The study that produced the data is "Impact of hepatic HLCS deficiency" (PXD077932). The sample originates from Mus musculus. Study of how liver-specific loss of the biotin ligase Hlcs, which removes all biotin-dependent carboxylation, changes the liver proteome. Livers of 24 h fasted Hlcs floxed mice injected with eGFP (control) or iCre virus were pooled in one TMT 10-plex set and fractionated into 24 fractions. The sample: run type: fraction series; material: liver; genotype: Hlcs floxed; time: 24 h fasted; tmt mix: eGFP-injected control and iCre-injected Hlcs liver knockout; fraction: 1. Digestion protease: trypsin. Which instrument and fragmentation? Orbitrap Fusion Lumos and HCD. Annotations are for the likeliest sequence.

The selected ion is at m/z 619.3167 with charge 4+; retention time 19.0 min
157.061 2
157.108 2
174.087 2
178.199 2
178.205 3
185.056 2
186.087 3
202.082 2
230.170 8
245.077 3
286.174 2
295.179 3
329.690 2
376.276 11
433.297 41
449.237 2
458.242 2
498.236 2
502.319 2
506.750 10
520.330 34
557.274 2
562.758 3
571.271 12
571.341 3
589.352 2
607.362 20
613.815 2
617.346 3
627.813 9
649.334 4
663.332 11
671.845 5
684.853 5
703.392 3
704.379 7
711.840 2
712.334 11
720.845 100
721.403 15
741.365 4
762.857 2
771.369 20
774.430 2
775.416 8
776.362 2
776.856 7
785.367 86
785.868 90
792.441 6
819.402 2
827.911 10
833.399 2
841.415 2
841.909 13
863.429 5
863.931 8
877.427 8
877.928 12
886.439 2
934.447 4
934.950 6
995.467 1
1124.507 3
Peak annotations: y(1)+ +K(tmt) (376.276); y(2)+ +G (433.297); y(3)+ +S (520.330); y(4)+ +S (607.362); y(5)+ +N (721.403); y(6)+ +A (792.441); b(6)+ (741.365); b(7)++ +R (449.237); b(8)++ +D (506.750); b(9)++ +E (571.271); b(10)++ +L (627.813); b(11)++ +A (663.332); b(12)++ +D (720.845); b(13)++ +E (785.367); b(14)++ +I (841.909); b(15)++ +A (877.427); b(16)++ +N (934.447); y(3)-H2O+ (502.319); y(4)-H2O+ (589.352); y(4)-H2O++ (295.179); y(5)-H2O+ (703.392); y(5)-NH3+ (704.379); y(6)-H2O+ (774.430); y(6)-NH3+ (775.416); b(8)-NH3+ (995.467); b(8)-NH3++ (498.236); b(9)-NH3+ (1124.507); b(9)-NH3++ (562.758); b(12)-H2O++ (711.840); b(12)-NH3++ (712.334); b(13)-H2O++ (776.362); b(13)-NH3++ (776.856); b(14)-NH3++ (833.399); internal NS-CO (174.087); internal AN (186.087); internal NS (202.082); internal DE (245.077); whole tag (230.170); b(13)++ isotope (785.868); b(15)++ isotope (877.928); b(16)++ isotope (934.950)
Suggested sequence: RQAQQERDELADEIANSSGK(tmt), 0.99
Elemental formula: C97[13C]4H169N32[15N]O39; Precursor mass error: +0.7 ppm; Bond coverage: 14 of 19; Organism: Mus musculus